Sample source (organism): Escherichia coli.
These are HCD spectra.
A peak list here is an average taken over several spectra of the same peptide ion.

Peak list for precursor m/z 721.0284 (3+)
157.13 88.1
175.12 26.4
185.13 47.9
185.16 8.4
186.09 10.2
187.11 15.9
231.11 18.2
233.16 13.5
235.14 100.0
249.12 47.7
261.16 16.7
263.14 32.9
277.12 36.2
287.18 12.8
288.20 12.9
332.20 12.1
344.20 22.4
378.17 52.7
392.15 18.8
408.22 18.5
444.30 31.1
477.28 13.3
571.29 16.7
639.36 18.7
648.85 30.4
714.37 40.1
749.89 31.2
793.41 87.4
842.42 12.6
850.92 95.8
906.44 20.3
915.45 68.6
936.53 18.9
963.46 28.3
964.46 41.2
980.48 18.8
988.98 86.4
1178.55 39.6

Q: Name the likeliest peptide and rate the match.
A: ALFEDSAMSQQPTVPDRLR
ID confidence: very strong, 99%
Also possible: nothing close

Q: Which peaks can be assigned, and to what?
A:
175.12	y1 +R
288.20	y2 +L
444.30	y3 +R
477.28	y8++
648.85	y11++ +SQQ
714.37	y12++ +M
749.89	y13++ +A
793.41	y14++ +S
850.92	y15++ +D
915.45	y16++ +E
988.98	y17++ +F
185.13	b2 +AL
332.20	b3 +F
639.36	y5-NH3
936.53	y8-NH3
842.42	y15-NH3++
906.44	y16-H2O++
157.13	a2
233.16	int. LF-CO
249.12	int. FE-CO
261.16	int. LF
277.12	int. FE
392.15	int. FED